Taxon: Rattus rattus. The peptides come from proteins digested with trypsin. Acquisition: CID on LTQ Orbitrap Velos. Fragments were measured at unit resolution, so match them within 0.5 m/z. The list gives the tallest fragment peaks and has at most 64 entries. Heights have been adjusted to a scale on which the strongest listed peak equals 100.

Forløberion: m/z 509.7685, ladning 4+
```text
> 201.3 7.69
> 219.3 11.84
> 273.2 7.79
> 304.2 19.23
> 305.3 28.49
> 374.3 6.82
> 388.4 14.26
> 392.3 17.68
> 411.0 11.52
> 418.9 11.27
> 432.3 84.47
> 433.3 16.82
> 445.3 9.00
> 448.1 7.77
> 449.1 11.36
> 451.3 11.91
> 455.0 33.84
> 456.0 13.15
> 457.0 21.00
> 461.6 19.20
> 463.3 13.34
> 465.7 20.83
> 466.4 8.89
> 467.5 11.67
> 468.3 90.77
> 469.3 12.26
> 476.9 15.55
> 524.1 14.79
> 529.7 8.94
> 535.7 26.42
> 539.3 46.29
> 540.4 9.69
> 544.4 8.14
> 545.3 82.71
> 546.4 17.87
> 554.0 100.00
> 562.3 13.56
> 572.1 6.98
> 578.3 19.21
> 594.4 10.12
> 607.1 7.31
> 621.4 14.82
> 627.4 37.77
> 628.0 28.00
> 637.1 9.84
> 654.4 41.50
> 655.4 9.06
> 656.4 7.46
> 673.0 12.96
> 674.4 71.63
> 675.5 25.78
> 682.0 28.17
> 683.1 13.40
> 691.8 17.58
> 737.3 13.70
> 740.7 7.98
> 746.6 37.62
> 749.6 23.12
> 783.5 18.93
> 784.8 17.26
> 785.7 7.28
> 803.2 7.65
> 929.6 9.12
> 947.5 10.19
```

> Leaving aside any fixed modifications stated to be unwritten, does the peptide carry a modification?
Affirmative: an iTRAQ 8-plex tag on the N-terminus, oxidation on M5 and an iTRAQ 8-plex tag on K6.

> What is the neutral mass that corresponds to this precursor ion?
Neutral mass = 4 × (m/z − 1.00728) = 2035.045 Da.

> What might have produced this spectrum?
1) [iTRAQ8plex]-YADEM[Oxidation]K[iTRAQ8plex]EIQER (99%)

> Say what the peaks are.
304.2 y2; 432.3 y3; 545.3 y4; 273.2 y4++; 674.4 y5; 554.0 y6++; 627.4 y7++; 749.6 y9++; 468.3 b1; 539.3 b2; 654.4 b3; 783.5 b4; 682.0 b6++; 746.6 b7++; 803.2 b8++; 740.7 y9-H2O++; 673.0 b6-H2O++; 433.3 y3 M+1; 469.3 b1 M+1; 540.4 b2 M+1; 546.4 y4 M+1; 655.4 b3 M+1; 675.5 y5 M+1